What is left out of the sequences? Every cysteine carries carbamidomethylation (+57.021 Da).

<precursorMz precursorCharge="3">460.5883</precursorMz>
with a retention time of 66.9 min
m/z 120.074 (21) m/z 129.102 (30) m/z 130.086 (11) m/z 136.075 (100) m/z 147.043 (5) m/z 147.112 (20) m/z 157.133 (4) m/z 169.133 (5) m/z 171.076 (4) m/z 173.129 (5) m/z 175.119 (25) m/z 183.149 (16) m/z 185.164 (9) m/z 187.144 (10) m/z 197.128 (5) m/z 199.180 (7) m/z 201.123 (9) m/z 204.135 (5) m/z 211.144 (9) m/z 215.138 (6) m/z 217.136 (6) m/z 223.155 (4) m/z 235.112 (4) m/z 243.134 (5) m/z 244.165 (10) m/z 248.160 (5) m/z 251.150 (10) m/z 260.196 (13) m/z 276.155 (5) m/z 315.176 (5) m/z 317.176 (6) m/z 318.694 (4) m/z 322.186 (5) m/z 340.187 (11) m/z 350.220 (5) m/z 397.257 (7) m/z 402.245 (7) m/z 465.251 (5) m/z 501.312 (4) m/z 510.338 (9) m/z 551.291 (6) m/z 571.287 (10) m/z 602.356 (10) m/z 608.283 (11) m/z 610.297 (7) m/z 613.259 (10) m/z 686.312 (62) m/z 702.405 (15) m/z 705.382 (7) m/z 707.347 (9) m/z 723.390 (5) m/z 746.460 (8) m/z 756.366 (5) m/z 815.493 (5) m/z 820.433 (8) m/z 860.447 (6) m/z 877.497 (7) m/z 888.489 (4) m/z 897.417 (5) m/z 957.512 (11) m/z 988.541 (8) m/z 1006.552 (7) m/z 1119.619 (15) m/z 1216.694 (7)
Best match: YPLEMHVIHLK
Confidence: 0.99
Chemical formula: C65H102N16O15S
Monoisotopic mass: 1378.7431 Da
Explained intensity: 40%
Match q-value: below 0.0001
From protein: Alpha-carbonic anhydrase domain-containing protein (g.42336, A0A1B6GVU7)
Protein positions: 124-134
Precursor neutral mass: 1378.743 Da
Peaks accounted for:
m/z 120.074 (21)[unassigned] m/z 129.102 (30)[y1-H2O] m/z 130.086 (11)[y1-NH3] m/z 136.075 (100)[immonium Y] m/z 147.043 (5)[unassigned] m/z 147.112 (20)[y1] m/z 157.133 (4)[unassigned] m/z 169.133 (5)[unassigned] m/z 171.076 (4)[unassigned] m/z 173.129 (5)[unassigned] m/z 175.119 (25)[unassigned] m/z 183.149 (16)[unassigned] m/z 185.164 (9)[unassigned] m/z 187.144 (10)[unassigned] m/z 197.128 (5)[unassigned] m/z 199.180 (7)[unassigned] m/z 201.123 (9)[unassigned] m/z 204.135 (5)[unassigned] m/z 211.144 (9)[unassigned] m/z 215.138 (6)[unassigned] m/z 217.136 (6)[unassigned] m/z 223.155 (4)[unassigned] m/z 235.112 (4)[unassigned] m/z 243.134 (5)[unassigned] m/z 244.165 (10)[unassigned] m/z 248.160 (5)[unassigned] m/z 251.150 (10)[unassigned] m/z 260.196 (13)[y2] m/z 276.155 (5)[unassigned] m/z 315.176 (5)[unassigned] m/z 317.176 (6)[unassigned] m/z 318.694 (4)[unassigned] m/z 322.186 (5)[unassigned] m/z 340.187 (11)[internal-PLE] m/z 350.220 (5)[internal-HVI] m/z 397.257 (7)[y3] m/z 402.245 (7)[unassigned] m/z 465.251 (5)[unassigned] m/z 501.312 (4)[unassigned] m/z 510.338 (9)[y4] m/z 551.291 (6)[unassigned] m/z 571.287 (10)[unassigned] m/z 602.356 (10)[unassigned] m/z 608.283 (11)[internal-PLEMH] m/z 610.297 (7)[unassigned] m/z 613.259 (10)[unassigned] m/z 686.312 (62)[unassigned] m/z 702.405 (15)[unassigned] m/z 705.382 (7)[unassigned] m/z 707.347 (9)[internal-PLEMHV] m/z 723.390 (5)[unassigned] m/z 746.460 (8)[y6] m/z 756.366 (5)[unassigned] m/z 815.493 (5)[unassigned] m/z 820.433 (8)[unassigned] m/z 860.447 (6)[unassigned] m/z 877.497 (7)[y7] m/z 888.489 (4)[unassigned] m/z 897.417 (5)[unassigned] m/z 957.512 (11)[unassigned] m/z 988.541 (8)[y8-H2O] m/z 1006.552 (7)[y8] m/z 1119.619 (15)[y9] m/z 1216.694 (7)[y10]

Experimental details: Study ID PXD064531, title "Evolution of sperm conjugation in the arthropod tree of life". Proteolytic enzyme: trypsin. The peptides were measured on Orbitrap Fusion Lumos.